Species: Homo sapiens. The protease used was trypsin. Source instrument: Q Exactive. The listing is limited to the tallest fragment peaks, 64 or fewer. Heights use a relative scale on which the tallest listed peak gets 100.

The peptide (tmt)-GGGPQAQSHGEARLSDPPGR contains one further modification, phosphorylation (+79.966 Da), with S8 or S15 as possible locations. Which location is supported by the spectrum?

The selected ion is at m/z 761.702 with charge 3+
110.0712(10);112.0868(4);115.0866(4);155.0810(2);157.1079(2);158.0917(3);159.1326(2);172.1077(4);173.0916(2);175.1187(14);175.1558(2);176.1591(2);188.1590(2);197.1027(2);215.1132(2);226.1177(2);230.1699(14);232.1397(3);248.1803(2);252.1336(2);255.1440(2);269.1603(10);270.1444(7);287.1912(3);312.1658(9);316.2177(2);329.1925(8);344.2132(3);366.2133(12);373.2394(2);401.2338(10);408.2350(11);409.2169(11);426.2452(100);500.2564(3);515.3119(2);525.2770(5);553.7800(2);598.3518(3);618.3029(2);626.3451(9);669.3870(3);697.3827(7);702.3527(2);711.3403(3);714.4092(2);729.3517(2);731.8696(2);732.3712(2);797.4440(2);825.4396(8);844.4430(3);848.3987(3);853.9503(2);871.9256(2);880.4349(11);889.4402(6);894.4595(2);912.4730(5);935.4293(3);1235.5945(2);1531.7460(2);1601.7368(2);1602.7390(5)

The modification sits at S15, so the peptide is (tmt)-GGGPQAQSHGEARLS(ph)DPPGR. A modification at S15 accounts for b(11)++ at 618.3029, b(13)++ at 731.8696 and b(8)+ at 912.4730, whereas one at S8 does not.

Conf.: 99%
Ions assigned:
m/z 175.1187: y(1)+
m/z 232.1397: y(2)+
m/z 329.1925: y(3)+
m/z 426.2452: y(4)+
m/z 287.1912: b(1)+
m/z 344.2132: b(2)+
m/z 401.2338: b(3)+
m/z 626.3451: b(5)+
m/z 697.3827: b(6)+
m/z 825.4396: b(7)+
m/z 912.4730: b(8)+
m/z 553.7800: b(10)++
m/z 1235.5945: b(11)+
m/z 618.3029: b(11)++
m/z 731.8696: b(13)++
m/z 157.1079: y(1)-H2O+
m/z 158.0917: y(1)-NH3+
m/z 215.1132: y(2)-NH3+
m/z 312.1658: y(3)-NH3+
m/z 408.2350: y(4)-H2O+
m/z 409.2169: y(4)-NH3+
m/z 894.4595: b(8)-H2O+
m/z 880.4349: b(16)-H3PO4++
m/z 316.2177: a(2)+
m/z 373.2394: a(3)+
m/z 598.3518: a(5)+
m/z 669.3870: a(6)+
m/z 797.4440: a(7)+
m/z 155.0810: internal GP
m/z 226.1177: internal PQ
m/z 252.1336: internal PPG
m/z 110.0712: imm(H)
m/z 112.0868: imm(R-NH3)
m/z 230.1699: cleaved tag
m/z 732.3712: b(13)++ iso1